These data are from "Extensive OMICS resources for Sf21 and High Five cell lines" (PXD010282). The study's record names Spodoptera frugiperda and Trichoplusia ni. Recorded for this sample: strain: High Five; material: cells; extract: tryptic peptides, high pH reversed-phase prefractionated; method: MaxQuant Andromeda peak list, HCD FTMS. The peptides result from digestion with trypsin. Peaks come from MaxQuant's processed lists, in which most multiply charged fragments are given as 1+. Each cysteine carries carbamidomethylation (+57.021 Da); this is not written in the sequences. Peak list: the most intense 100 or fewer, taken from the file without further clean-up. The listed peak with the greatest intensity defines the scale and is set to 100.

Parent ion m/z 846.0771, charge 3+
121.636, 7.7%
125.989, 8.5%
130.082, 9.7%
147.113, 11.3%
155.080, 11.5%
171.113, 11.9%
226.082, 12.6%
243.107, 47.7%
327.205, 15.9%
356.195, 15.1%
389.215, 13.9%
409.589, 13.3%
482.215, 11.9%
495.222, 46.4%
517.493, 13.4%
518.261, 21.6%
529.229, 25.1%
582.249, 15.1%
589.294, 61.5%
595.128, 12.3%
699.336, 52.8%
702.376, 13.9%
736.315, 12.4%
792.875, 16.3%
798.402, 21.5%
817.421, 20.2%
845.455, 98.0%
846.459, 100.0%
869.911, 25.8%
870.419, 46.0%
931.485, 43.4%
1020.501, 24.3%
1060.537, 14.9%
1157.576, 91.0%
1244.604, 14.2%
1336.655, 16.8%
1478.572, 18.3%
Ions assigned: 147.113 -> y(1), 389.215 -> y(3), 518.261 -> y(4), 589.294 -> y(5), 702.376 -> y(6), 931.485 -> y(8), 1060.537 -> y(9), 1157.576 -> y(10), 1244.604 -> y(11), 792.875 -> y(14)^2, 869.911 -> y(16)^2, 171.113 -> b(2), 327.205 -> b(4), 699.336 -> b(7), 798.402 -> b(8), 155.080 -> PG internal, 243.107 -> NQ internal, 495.222 -> PGPQD internal, 582.249 -> PGPQDS internal, 870.419 -> y(16)^2 13C
Putative IDs:
1. VAVGEQDVPGPQDSPETQLAENQK (firm)
Modified residues: none | Chemical formula: C106H170N30O42 | Monoisotopic mass: 2535.2089 Da | Error: +0.2 ppm | Share of listed intensity explained: 59% | Bonds covered: 14 of 23 | Protein match: SUN domain-containing ossification factor (LOC113501335, A0A7E5WC88) | Taxon: Trichoplusia ni | Precursor neutral mass: 2535.209 Da